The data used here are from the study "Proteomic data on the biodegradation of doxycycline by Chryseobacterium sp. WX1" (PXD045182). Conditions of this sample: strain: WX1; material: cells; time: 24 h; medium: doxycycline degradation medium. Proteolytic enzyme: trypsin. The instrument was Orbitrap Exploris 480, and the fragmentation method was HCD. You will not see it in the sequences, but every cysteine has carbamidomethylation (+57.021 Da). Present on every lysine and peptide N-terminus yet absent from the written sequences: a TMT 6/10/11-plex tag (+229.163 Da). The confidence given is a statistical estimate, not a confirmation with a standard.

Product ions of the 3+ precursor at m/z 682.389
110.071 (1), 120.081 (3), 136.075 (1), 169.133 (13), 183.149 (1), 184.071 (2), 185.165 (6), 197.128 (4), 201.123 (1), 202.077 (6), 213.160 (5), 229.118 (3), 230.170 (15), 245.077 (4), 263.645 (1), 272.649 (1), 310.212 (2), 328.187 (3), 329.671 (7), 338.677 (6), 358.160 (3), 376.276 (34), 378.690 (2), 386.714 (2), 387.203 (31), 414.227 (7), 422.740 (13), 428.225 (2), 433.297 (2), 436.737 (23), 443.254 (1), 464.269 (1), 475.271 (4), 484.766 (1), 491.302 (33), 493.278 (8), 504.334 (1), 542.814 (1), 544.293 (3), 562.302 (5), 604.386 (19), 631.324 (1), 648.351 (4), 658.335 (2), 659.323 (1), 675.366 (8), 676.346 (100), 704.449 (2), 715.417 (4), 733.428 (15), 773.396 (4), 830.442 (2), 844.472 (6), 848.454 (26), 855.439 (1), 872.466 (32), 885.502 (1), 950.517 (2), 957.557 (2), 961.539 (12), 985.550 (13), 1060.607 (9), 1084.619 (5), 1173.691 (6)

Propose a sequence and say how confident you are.
SGTSNPVIVLDEIDK (very strong)

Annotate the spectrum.
169.133 int PV-CO; 185.165 int VI-CO; 197.128 int PV; 201.123 int LD-CO; 213.160 int VI; 229.118 int LD; 230.170 tag ion; 245.077 int DE; 310.212 int PVI; 328.187 int VLD; 358.160 int LDE; 376.276 y1; 475.271 b3; 491.302 y2; 544.293 b4-H2O; 562.302 b4; 604.386 y3; 648.351 a5; 658.335 b5-H2O; 659.323 b5-NH3; 676.346 b5; 715.417 y4-H2O; 733.428 y4; 773.396 b6; 830.442 y5-H2O; 844.472 a7; 848.454 y5; 855.439 b7-NH3; 872.466 b7; 957.557 a8; 961.539 y6; 985.550 b8; 1060.607 y7; 1084.619 b9; 1173.691 y8

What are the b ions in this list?
b3, b4, b5, b6, b7, b8 and b9.